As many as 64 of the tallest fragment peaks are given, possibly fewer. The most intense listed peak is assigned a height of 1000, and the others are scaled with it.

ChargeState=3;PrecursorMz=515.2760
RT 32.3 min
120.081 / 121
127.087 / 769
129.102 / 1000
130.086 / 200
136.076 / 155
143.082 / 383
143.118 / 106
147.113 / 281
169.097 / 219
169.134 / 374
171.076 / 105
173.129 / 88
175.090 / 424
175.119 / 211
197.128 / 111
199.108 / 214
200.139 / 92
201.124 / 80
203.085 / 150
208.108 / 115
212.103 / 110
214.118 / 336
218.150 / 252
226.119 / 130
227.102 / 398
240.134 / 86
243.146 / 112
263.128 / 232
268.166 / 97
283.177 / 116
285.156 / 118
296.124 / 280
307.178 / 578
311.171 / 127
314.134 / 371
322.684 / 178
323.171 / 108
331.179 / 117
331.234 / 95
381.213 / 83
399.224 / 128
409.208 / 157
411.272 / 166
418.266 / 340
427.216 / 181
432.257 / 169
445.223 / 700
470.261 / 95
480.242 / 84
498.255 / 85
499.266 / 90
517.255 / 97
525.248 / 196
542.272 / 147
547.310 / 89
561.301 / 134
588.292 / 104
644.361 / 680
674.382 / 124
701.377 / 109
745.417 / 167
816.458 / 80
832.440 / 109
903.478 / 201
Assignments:
| m/z | ion |
|---|---|
| 147.113 | y1 +K |
| 218.150 | y2 +A |
| 331.234 | y3 +I |
| 418.266 | y4 +S |
| 547.310 | y5 +E |
| 644.361 | y6 +P |
| 322.684 | y6(2+) |
| 832.440 | y8 +ST |
| 903.478 | y9 +A |
| 203.085 | b2 +AM |
| 331.179 | b3 +K |
| 445.223 | b4 +N |
| 542.272 | b5 +P |
| 129.102 | y1-18 |
| 130.086 | y1-17 |
| 200.139 | y2-18 |
| 201.124 | y2-17 |
| 427.216 | b4-18 |
| 525.248 | b5-17 |
| 263.128 | b5-17(2+) |
| 175.090 | a2 |
| 268.166 | int PVA |
| 296.124 | int PES-18 |
| 311.171 | int NPV |
| 314.134 | int PES |
| 498.255 | int PESIA |
Proposed peptide: AMKNPVASTPESIAK (99%)
Modifications: none | Chemical formula: C66H114N18O22S | Calculated monoisotopic mass: 1542.8076 Da | Share of listed intensity explained: 49% | Cleavages seen: 12 of 14 | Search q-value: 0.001

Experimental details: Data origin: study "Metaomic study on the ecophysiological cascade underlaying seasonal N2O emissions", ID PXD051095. Experimental condition: organism: wastewater treatment plant microbial community; extract: total protein, tryptic peptides. For digestion, trypsin was used. MS instrument: Q Exactive Plus | fragmentation: HCD.